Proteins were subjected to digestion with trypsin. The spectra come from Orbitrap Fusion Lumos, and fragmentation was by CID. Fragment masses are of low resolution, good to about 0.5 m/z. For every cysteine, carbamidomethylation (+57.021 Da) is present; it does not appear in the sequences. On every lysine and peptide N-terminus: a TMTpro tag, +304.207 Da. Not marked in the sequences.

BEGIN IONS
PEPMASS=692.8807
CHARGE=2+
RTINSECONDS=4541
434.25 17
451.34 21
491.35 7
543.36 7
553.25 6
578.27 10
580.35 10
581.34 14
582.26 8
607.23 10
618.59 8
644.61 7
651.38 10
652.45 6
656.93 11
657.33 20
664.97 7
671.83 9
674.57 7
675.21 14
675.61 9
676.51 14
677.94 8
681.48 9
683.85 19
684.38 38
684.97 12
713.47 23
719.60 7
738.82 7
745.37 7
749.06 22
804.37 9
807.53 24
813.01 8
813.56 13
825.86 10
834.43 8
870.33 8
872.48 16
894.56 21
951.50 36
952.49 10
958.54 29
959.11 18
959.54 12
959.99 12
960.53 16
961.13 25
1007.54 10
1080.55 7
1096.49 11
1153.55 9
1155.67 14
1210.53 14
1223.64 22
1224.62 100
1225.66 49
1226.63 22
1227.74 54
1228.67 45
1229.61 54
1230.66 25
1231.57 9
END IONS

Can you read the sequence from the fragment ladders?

A neutral mass of 1383.747 Da follows from the precursor at m/z 692.8807 with charge 2+.

Starting from water plus a proton (19.018), the y series reads from the C-terminus:
y 491.35: +472.33 = a gap of unknown composition
y 578.27: +86.92 = S
y 804.37: +226.10 = a gap, perhaps E + P, or L/I + L/I
y 951.50: +147.13 = F
From the last y ion to the intact peptide (MH+): 433.25 = E with the terminal +304.21

b series from the N-terminal end, starting value H+ (1.007):
b1 434.25: +433.24 = E with the terminal +304.21
b2 581.34: +147.09 = F
b4 807.53: +226.19 = a gap, perhaps E + P, or L/I + L/I
b5 894.56: +87.03 = S
b7 1096.49: +201.93 = a gap, perhaps A + M, or D + S, or T + T
b8 1210.53: +114.04 = N
Subtracting water and the last b ion from MH+: 156.21 = R

These singly charged ions give only part of the sequence: EF[226.19 Da]S[201.93 Da]NR.

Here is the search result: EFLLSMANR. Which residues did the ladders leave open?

The gap of 226.19 is LL, calculated 226.168.
The gap of 201.93 is MA, calculated 202.078.
The whole peptide comes to 1383.751 Da, against 1383.747 measured.

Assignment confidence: 0.99
Fragment assignments: 491.35 y4 | 578.27 y5 | 804.37 y7 | 951.50 y8 | 434.25 b1 | 581.34 b2 | 807.53 b4 | 894.56 b5 | 1096.49 b7 | 1210.53 b8 | 676.51 b3-H2O | 1007.54 b6-H2O | 553.25 a2 | 683.85 prec-H2O(2+) | 952.49 y8 isotope